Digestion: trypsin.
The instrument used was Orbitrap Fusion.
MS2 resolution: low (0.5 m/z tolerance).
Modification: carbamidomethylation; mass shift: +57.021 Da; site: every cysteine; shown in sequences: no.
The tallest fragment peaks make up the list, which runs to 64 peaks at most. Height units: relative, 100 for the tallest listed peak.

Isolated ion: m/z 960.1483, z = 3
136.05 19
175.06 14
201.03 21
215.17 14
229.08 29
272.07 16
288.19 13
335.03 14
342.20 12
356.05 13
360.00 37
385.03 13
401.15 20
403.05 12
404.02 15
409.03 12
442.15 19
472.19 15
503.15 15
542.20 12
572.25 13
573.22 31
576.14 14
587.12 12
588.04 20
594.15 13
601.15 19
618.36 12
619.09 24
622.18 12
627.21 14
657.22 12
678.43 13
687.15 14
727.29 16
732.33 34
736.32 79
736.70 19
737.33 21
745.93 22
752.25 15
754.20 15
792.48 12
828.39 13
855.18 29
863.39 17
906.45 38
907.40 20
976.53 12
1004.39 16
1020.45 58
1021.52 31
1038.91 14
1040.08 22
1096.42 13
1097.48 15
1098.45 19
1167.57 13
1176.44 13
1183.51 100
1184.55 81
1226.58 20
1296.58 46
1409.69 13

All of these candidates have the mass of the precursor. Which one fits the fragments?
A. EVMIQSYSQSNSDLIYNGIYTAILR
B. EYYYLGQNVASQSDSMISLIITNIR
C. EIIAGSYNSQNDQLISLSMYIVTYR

A: EVMIQSYSQSNSDLIYNGIYTAILR. Matched b and y ions stand at 17 for A, 6 for B and 4 for C.

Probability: 0.99
What each peak is: 175.06 = y1; 288.19 = y2; 401.15 = y3; 472.19 = y4; 573.22 = y5; 736.32 = y6; 906.45 = y8; 1020.45 = y9; 1183.51 = y10; 1296.58 = y11; 1409.69 = y12; 863.39 = y15++; 1096.42 = y19++; 229.08 = b2; 360.00 = b3; 601.15 = b5; 201.03 = a2 or y3++; 136.05 = Y immonium; 907.40 = y8 iso1; 1021.52 = y9 iso1; 1184.55 = y10 iso1